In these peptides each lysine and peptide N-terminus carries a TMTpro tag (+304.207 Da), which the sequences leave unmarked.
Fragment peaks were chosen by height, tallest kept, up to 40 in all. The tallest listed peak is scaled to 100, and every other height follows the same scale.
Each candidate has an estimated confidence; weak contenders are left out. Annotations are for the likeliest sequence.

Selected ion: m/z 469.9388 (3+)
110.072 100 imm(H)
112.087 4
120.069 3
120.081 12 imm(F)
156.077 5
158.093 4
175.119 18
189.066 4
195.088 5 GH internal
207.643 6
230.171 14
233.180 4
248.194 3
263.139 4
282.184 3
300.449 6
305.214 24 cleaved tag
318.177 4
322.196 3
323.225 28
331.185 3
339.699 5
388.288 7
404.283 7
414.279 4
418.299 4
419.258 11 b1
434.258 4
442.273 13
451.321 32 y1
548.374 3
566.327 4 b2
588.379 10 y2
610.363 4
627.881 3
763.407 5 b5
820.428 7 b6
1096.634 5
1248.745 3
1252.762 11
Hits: {"NFS[Dehydrated]AGGHK": "highly likely, 90%"}
Formula: C51[13C]14H100N14[15N]4O16
Theoretical neutral mass: 1406.7916 Da
Error: +2.1 ppm
Bond coverage: 5 of 7
Neutral mass: 1406.795 Da

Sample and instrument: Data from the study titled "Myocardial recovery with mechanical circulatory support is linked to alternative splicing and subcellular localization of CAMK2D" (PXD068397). Sample origin: Homo sapiens. The protease here was trypsin. MS/MS acquired on Q Exactive HF-X. Processing: isotope clusters collapsed and converted to charge 1; other peaks left as measured.